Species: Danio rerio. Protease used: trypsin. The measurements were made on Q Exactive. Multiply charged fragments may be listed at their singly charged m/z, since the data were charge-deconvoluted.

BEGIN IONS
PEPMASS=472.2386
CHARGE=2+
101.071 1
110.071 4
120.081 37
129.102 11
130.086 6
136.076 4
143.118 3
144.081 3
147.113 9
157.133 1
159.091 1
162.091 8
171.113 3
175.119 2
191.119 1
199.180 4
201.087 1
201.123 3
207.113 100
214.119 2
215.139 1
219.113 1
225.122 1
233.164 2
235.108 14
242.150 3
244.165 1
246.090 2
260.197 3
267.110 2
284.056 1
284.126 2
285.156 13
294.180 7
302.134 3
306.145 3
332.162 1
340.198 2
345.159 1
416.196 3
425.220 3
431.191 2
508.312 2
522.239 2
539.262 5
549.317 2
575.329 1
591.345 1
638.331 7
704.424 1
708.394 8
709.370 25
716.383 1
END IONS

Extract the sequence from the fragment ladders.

The 2+ precursor at m/z 472.2386 corresponds to a neutral mass of 942.463 Da.

y ions read from the C-terminal end; the starting point is water plus a proton (19.018):
y1 147.113: +128.095 = K
y2 294.180: +147.067 = F
y3 425.220: +131.040 = M
y4 539.262: +114.042 = N
y5 638.331: +99.069 = V
y6 709.370: +71.039 = A
Remainder from the last y ion to MH+: 234.10 = perhaps A + Y, or F + S, or H + P (order unknown)

b series, N-terminal end first, starting from the mass of a proton (1.007):
b2 235.108: +234.101 = perhaps A + Y, or F + S, or H + P (order unknown)
b3 306.145: +71.037 = A

From these steps alone: [234.101]AVNMFK.

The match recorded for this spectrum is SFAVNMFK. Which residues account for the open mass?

SF accounts for the 234.101 gap (calc. 234.100).
Calculated mass 942.463 Da; observed 942.463 Da.

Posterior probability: 99%
Fragment matches:
imm(F): 120.081
y1-H2O: 129.102
y1-NH3: 130.086
int(AV-CO): 143.118
y1: 147.113
int(AV): 171.113
int(FA-CO): 191.119
a2: 207.113
int(VN): 214.119
int(FA): 219.113
b2: 235.108
int(NM): 246.090
int(AVN): 285.156
y2: 294.180
b3: 306.145
int(VNM): 345.159
int(AVNM): 416.196
y3: 425.220
y4-NH3: 522.239
y4: 539.262
y5: 638.331
y6: 709.370